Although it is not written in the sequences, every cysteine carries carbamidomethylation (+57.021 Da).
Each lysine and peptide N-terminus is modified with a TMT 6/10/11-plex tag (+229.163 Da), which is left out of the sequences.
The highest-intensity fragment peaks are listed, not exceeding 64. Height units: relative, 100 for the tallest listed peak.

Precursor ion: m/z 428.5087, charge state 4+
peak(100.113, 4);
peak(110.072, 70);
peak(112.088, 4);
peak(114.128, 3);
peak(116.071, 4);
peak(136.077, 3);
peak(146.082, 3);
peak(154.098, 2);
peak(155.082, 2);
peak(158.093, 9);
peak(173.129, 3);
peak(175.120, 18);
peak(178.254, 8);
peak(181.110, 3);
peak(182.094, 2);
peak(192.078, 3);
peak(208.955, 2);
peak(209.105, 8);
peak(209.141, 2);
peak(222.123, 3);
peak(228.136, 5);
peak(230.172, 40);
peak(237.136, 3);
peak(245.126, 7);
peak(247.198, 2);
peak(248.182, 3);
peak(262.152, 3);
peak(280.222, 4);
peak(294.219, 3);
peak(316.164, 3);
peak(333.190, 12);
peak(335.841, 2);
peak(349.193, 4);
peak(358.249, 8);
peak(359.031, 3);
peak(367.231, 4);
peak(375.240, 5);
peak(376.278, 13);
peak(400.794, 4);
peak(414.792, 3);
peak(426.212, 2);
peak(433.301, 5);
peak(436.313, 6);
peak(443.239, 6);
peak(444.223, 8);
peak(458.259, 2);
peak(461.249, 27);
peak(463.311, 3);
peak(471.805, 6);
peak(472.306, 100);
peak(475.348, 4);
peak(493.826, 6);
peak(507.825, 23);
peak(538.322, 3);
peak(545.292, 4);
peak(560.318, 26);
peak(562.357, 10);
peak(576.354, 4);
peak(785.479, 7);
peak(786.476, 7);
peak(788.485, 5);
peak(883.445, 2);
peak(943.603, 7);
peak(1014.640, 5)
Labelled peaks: y1 = 175.120, y2 = 262.152, y3 = 333.190, y4 = 461.249, y5 = 560.318, y6(2+) = 349.193, y8 = 883.445, b1(2+) = 294.219, b2(2+) = 358.249, b3(2+) = 414.792, b4 = 943.603, b4(2+) = 472.306, b5 = 1014.640, b5(2+) = 507.825, b6(2+) = 576.354, y1-17 = 158.093, y2-17 = 245.126, y3-17 = 316.164, y4-18 = 443.239, y4-17 = 444.223, y4-18(2+) = 222.123, int. AH-28 = 181.110, int. AH = 209.105, int. HV-28 = 209.141, int. VQ = 228.136, int. HV = 237.136, H immonium = 110.072, R-17 immonium = 112.088, tag ion = 230.172
Suggested sequence: KQLDAHVQASR
Estimated probability: 0.99
Modified residues: only the fixed ones | Formula: C68[13C]8H129N21[15N]2O21 | Matched intensity: 73% | Bonds covered: 10 of 10 | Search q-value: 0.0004 | Protein's organism: Desulfitobacterium hafniense | Stretches of unproven order: none

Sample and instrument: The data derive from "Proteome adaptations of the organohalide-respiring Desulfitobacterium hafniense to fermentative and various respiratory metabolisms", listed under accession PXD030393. The sample originates from Desulfitobacterium hafniense DCB-2. Conditions of this sample: strain: DCB-2; material: cells; extract: OFF-Gel peptide fraction; fraction: 12. The proteins had been digested by trypsin. The instrument in this experiment was Orbitrap Fusion Lumos; ions were fragmented by HCD.